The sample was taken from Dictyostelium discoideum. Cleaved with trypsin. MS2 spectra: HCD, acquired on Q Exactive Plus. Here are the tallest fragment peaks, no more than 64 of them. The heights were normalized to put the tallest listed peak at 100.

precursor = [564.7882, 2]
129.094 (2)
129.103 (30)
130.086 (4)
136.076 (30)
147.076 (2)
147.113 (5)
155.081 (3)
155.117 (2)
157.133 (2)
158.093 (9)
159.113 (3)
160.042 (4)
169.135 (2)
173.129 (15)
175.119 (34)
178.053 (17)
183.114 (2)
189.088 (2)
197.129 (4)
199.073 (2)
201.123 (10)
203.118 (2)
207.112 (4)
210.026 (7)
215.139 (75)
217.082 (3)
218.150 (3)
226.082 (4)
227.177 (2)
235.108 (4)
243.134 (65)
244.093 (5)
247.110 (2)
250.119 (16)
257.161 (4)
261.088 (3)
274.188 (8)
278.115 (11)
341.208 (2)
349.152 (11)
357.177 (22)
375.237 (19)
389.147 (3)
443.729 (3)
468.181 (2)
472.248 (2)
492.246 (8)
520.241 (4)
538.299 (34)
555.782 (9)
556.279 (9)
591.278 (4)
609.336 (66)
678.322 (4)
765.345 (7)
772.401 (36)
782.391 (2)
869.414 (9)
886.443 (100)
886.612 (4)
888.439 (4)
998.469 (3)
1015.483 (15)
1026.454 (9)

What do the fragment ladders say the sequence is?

The precursor sits at m/z 564.7882 with charge 2+, so the neutral mass is 1127.562 Da.

y ions read from the C-terminal end; the starting point is water plus a proton (19.018):
y1 175.119: +156.101 = R
y2 274.188: +99.069 = V
y3 375.237: +101.049 = T
y4 538.299: +163.062 = Y
y5 609.336: +71.037 = A
y6 772.401: +163.065 = Y
y7 886.443: +114.042 = N
y8 1015.483: +129.040 = E
How far from the last y ion to MH+? 113.09 = L/I

Take a proton (1.007) as the start and read the b series from the N-terminus:
b2 243.134: +242.127 = a gap, perhaps E + L/I, or K + N
b3 357.177: +114.043 = N
b4 520.241: +163.064 = Y
b5 591.278: +71.037 = A

It matches LENYAYTVR, which is 1127.561 Da by calculation. Telling L from I takes more than these masses.

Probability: 0.99
Peak annotations: 136.08 = Y immonium; 158.09 = y1-NH3+; 173.13 = TV-CO internal; 175.12 = y1+; 183.11 = TV-H2O internal; 201.12 = TV internal; 207.11 = YA-CO internal; 215.14 = a2+; 226.08 = EN-H2O internal; 235.11 = YA internal; 243.13 = b2+; 244.09 = EN internal; 250.12 = NY-CO internal; 257.16 = y2-NH3+; 274.19 = y2+; 278.12 = NY internal; 349.15 = NYA internal; 357.18 = b3+; 375.24 = y3+; 443.73 = y7++; 492.25 = a4+; 520.24 = b4+; 538.30 = y4+; 555.78 = precursor-H2O++; 556.28 = precursor-NH3++; 591.28 = b5+; 609.34 = y5+; 772.40 = y6+; 869.41 = y7-NH3+; 886.44 = y7+; 1015.48 = y8+